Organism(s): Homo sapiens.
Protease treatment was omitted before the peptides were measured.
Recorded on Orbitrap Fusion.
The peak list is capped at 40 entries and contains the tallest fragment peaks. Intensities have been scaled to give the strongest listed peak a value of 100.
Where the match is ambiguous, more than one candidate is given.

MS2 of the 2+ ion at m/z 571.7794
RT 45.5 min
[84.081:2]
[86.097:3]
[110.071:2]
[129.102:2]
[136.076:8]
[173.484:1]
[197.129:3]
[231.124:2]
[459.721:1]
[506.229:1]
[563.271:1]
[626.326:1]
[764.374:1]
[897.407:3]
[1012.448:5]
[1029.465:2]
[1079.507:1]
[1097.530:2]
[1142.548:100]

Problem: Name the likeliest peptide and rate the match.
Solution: (pyro)-QIYEKHDNL - 0.99

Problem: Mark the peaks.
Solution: 1142.55 = parent, 136.08 = Y immonium, 897.41 = b7, 86.10 = L/I immonium, 197.13 = a2, 110.07 = H immonium, 84.08 = K-NH3 immonium, 626.33 = y5, 506.23 = b8 2+, 459.72 = y7 2+, 764.37 = b6-H2O, 563.27 = parent-NH3 2+